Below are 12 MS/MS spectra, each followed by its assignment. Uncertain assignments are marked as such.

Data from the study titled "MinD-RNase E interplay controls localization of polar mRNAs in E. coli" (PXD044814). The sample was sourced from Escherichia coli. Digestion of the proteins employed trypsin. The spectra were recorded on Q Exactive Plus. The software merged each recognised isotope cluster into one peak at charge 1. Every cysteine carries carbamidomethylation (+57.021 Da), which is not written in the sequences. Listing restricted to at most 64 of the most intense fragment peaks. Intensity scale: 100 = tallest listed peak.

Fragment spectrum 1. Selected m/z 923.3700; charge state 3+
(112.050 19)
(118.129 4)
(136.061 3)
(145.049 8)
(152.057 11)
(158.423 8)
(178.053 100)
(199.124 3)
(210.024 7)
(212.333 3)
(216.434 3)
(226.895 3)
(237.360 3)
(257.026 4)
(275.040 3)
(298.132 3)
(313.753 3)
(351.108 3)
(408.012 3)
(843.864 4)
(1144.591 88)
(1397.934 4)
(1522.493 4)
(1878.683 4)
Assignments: none
Best hit: unassigned
Neutral mass: 2767.088 Da

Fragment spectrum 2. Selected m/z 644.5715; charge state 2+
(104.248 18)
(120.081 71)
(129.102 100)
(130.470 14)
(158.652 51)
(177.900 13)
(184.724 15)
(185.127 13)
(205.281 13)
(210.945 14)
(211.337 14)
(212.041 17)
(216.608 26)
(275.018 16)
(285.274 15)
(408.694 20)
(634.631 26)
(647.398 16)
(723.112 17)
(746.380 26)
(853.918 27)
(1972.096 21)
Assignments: none
Best hit: none found
Neutral mass: 1287.128 Da

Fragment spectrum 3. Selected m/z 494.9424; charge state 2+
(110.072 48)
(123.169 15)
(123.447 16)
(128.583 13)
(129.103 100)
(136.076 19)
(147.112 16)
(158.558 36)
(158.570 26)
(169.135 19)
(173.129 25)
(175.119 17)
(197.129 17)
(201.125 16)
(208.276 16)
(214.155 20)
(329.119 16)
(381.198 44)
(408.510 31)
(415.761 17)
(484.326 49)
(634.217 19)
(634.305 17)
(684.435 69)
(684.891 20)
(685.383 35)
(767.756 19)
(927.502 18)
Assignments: none
Best hit: unassigned
Neutral mass: 987.870 Da

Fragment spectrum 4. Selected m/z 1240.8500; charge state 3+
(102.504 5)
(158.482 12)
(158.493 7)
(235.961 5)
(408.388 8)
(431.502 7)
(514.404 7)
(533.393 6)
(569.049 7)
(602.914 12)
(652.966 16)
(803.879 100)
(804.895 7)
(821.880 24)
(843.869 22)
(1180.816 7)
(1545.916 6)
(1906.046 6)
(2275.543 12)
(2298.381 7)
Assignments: none
Best hit: unassigned
Neutral mass: 3719.528 Da

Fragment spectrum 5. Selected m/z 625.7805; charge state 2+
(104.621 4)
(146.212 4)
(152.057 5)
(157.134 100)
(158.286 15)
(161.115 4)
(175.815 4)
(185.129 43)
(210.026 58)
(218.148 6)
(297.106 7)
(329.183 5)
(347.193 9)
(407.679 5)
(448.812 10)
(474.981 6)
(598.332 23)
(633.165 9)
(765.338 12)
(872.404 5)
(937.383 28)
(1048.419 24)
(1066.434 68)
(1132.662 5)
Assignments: none
Best hit: not identified
Neutral mass: 1249.546 Da

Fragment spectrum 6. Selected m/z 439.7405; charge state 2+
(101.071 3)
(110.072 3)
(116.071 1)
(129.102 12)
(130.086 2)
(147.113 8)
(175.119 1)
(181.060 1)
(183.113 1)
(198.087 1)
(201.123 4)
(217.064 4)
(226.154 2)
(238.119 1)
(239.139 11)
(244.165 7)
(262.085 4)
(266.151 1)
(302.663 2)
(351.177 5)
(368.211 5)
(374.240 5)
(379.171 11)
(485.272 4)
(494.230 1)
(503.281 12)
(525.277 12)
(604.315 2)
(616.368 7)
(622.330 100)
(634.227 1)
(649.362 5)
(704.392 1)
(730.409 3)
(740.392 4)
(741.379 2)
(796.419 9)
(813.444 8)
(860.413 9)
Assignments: y1+ +K 147.113 | y2+ +P 244.165 | y5+ +SGH 525.277 | y6+ +P 622.330 | y7++ +L 368.211 | y1-H2O+ 129.102 | y1-NH3+ 130.086 | y2-H2O+ 226.154 | y6-H2O+ 604.315 | y6-H2O++ 302.663 | b2-H2O+ 239.139 | a1+ 116.071 | int. PSGH 379.171 | imm H 110.072
Best hit: [+42.0106]-TLPSGHPK
Certainty: 0.95
Next best: none
Precursor error: +0.8 ppm; Bond coverage: 5 of 7; Neutral mass: 877.466 Da

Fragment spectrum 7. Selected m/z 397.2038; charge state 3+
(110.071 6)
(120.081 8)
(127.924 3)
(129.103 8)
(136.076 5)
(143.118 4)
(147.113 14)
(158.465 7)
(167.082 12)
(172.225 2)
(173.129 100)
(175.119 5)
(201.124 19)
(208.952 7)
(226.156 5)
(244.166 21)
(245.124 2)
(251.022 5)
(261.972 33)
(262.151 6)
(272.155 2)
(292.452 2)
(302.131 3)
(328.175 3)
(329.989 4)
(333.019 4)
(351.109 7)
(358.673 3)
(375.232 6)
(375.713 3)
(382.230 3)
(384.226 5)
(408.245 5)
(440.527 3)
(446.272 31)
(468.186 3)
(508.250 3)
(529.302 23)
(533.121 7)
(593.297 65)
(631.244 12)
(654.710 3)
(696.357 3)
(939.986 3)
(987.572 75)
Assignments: y1+ +R 175.119 | y2+ +S 262.151 | y3+ +L 375.232 | y4+ +A 446.272 | b4+ 468.186 | b5+ +Y 631.244 | b9++ 508.250 | y2-NH3+ 245.124 | imm H 110.071 | imm Y 136.076
Best hit: SQHDYIALSR
Certainty: 0.90
Next best: none
Precursor error: +0.7 ppm; Bond coverage: 6 of 9; Neutral mass: 1188.590 Da

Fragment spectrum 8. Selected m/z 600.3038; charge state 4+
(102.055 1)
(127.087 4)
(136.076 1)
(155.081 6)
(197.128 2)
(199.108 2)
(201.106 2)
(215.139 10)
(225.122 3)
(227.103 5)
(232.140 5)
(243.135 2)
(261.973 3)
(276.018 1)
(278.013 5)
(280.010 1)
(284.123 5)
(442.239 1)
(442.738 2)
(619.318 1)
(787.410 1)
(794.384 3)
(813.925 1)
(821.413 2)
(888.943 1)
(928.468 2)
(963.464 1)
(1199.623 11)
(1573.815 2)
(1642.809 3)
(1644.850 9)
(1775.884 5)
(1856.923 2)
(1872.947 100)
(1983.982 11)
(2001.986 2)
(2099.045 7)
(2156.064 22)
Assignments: y2+ +GR 232.140 | y14+ 1573.815 | y14++ 787.410 | y15+ +A 1644.850 | y16+ +M 1775.884 | y17+ +P 1872.947 | y18+ +E 2001.986 | y19+ +P 2099.045 | y20+ +G 2156.064 | b2+ +EL 243.135 | y15-H2O++ 813.925 | y17-NH3++ 928.468 | y18-H2O+ 1983.982 | b2-H2O+ 225.122 | a1+ 102.055 | a2+ 215.139 | int. GP-CO 127.087 | int. GP 155.081 | int. PT 199.108 | int. PE 227.103 | int. GPE 284.123 | imm Y 136.076
Best hit: ELGPEPMAAAYVQPSRRPTDGR
Certainty: 0.90
Next best: none
Precursor error: +0.1 ppm; Bond coverage: 8 of 21; Neutral mass: 2397.186 Da

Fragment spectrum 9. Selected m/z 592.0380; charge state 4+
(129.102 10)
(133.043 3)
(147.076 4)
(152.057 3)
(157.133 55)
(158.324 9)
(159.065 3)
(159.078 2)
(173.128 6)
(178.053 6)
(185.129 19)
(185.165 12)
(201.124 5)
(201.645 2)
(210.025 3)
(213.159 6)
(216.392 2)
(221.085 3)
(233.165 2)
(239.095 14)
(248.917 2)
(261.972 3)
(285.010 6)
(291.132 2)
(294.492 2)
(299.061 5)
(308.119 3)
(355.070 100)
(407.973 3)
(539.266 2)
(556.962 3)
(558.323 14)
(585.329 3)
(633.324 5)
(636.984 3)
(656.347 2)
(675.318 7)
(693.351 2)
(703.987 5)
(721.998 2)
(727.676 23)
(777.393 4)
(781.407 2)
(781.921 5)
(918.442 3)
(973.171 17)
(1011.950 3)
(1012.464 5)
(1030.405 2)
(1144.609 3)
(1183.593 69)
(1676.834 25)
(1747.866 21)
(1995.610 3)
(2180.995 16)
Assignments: y5+ 656.347 | y7+ +FD 918.442 | y9+ +LI 1144.609 | y13++ 781.407 | y14+ +D 1676.834 | y15+ +A 1747.866 | y18+++ +SDC 703.987 | y19+ +A 2180.995 | y19+++ 727.676 | b2+ +AI 185.129 | a2+ 157.133 | imm C(cam) 133.043
Best hit: AIASDCADGMTKLIFDKESHR
Certainty: 0.90
Next best: none
Precursor error: +1.1 ppm; Bond coverage: 8 of 20; Neutral mass: 2364.123 Da

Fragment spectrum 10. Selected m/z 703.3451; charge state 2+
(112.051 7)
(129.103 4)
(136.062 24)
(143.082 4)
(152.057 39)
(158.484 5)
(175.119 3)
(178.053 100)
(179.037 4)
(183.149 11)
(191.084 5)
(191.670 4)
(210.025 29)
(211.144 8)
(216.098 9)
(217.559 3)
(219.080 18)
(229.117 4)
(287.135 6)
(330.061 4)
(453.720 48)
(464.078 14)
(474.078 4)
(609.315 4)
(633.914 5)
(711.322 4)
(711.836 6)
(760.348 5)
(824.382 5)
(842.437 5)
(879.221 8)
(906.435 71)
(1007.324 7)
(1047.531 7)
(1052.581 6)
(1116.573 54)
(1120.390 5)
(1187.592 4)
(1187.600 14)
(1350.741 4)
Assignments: y1+ +R 175.119 | y8+ 906.435 | y8++ 453.720 | y10+ +PL 1116.573 | y11+ +A 1187.600 | b2+ +SM 219.080 | y8-CH4SO+ 842.437 | a2+ 191.084
Best hit: SMAPLPEM[+15.9949]VATSR
Certainty: 0.90
Next best: none
Precursor error: +1.1 ppm; Bond coverage: 4 of 12; Neutral mass: 1404.676 Da

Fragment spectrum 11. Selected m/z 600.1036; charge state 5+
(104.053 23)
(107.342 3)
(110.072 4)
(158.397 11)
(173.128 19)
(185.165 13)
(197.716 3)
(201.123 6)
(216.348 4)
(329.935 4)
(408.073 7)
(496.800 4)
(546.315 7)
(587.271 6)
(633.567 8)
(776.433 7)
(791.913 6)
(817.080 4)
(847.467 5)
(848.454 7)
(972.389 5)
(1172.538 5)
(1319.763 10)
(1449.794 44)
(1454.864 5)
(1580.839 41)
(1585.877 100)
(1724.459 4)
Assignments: y10++ 546.315 | y13+ +MVQ 1449.794 | y14+ +M 1580.839 | y15++ +L 847.467 | b2+ +TV 201.123 | b5+ +DDR 587.271 | b12+ 1172.538 | a2+ 173.128 | imm M 104.053 | imm H 110.072
Best hit: TVDDRPYGGGPGMLMMVQPLRDAIHAAK
Certainty: 0.90
Next best: none
Precursor error: -0.5 ppm; Bond coverage: 7 of 27; Neutral mass: 2995.482 Da

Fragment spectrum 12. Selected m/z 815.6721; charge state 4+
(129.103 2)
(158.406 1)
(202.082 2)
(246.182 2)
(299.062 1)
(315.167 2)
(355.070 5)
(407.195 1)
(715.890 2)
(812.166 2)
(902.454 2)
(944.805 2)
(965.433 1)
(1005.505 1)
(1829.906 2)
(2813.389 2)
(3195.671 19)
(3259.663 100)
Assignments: y2+ +VK 246.182 | y13++ 715.890 | y24+++ 944.805 | b2+ +SN 202.082 | b3+ +I 315.167 | b15+ 1829.906 | b26+++ 1005.505 | y1-H2O+ 129.103 | parent+ 3259.663
Best hit: SNIIKQLEQEQM[+15.9949]KQDVPSFRPGDTVEVK
Certainty: 0.60
Next best: none
Neutral mass: 3258.659 Da